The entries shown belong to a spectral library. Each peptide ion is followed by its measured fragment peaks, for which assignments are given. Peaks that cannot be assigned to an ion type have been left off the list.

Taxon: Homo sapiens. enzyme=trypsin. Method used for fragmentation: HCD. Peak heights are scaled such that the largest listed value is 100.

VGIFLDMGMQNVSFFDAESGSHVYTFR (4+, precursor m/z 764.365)
- 875.402 (100) = y15^2
- 120.082 (63) = imm(F)
- 758.354 (57) = y13^2
- 1053.523 (51) = y9
- 684.818 (47) = y12^2
- 586.303 (37) = y4
- 966.495 (33) = y8
- 207.114 (28) = int SF-CO
- 627.303 (27) = y11^2
- 235.109 (27) = int SF
- 685.365 (26) = y5
- 270.182 (23) = b3
- 1182.565 (22) = y10
- 1253.601 (20) = y11
- 822.432 (20) = y6
- 423.237 (12) = y3
- 304.099 (11) = int DMG
- 981.961 (10) = y17^2
- 1092.541 (10) = b10
- 243.111 (10) = int QN
- 834.432 (10) = b8 iso1
- 1368.640 (10) = y12
- 527.262 (9) = y9^2
- 831.887 (9) = y14^2
- 833.422 (9) = b8
- 318.183 (9) = int GIF
- 175.120 (9) = y1
- 431.268 (8) = int GIFL
- 645.364 (8) = b6
- 417.250 (8) = b4
- 376.187 (8) = int FLD
- 263.104 (7) = int FD
- 389.259 (7) = a4
- 1206.586 (6) = b11
- 322.187 (6) = y2
- 261.161 (5) = int IF
- 233.167 (4) = int IF-CO
- 225.100 (4) = int SH
Match probability: 0.99